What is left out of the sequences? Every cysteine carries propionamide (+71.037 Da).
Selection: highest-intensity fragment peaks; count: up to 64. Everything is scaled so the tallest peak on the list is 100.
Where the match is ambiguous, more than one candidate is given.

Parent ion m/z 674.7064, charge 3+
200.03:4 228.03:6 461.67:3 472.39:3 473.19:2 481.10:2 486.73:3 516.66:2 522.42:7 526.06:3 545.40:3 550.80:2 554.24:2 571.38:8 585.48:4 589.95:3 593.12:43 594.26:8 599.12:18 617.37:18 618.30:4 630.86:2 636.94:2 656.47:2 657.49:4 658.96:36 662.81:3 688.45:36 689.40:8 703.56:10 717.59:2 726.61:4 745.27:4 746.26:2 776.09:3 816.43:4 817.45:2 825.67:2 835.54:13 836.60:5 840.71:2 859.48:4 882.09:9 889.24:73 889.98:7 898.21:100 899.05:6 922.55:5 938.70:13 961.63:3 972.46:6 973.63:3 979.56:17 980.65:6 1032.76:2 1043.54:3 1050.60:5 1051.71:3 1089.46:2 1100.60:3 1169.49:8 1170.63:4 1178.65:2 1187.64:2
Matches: {"NLPFVSSNIAGSFAPFIIK": 0.99}
Chemical formula: C97H148N22O25; Theoretical neutral mass: 2021.0986 Da; Share of listed intensity explained: 72%; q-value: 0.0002; Neutral mass: 2021.097 Da; Residues whose order the peaks leave open: N1-L2, P3-F4, S6-N8, P15-I17
Annotation: [(472.39, "b_4"), (486.73, "b_9++"), (522.42, "b_10++"), (550.80, "b_11++"), (571.38, "b_5"), (617.37, "y_5"), (618.30, "y_5 iso1"), (658.96, "b_13-H2O++"), (688.45, "y_6"), (689.40, "y_6 iso1"), (703.56, "b_14++"), (726.61, "y_14++"), (776.09, "y_15++"), (816.43, "b_16-H2O++"), (835.54, "y_7"), (836.60, "y_7 iso1"), (859.48, "b_8"), (882.09, "b_17++"), (889.24, "y_17-H2O++"), (898.21, "y_17++"), (922.55, "y_8"), (938.70, "b_18++"), (972.46, "b_9"), (973.63, "b_9 iso1"), (979.56, "y_9"), (980.65, "y_9 iso1"), (1043.54, "b_10"), (1050.60, "y_10"), (1051.71, "y_10 iso1"), (1100.60, "b_11"), (1187.64, "b_12")]

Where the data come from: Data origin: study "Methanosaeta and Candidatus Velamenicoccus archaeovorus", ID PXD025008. Sample conditions: run type: fraction series; organism: Methanosaeta and Candidatus Velamenicoccus archaeovorus (enrichment culture); material: cells; medium: methanogenic medium with limonene as carbon source; extract: 10 000 S pellet (10kS cells); fraction: gel slice 04. Proteolytic enzyme: trypsin. Instrument: LTQ Orbitrap Velos, CID. Fragment tolerance: 0.5 m/z.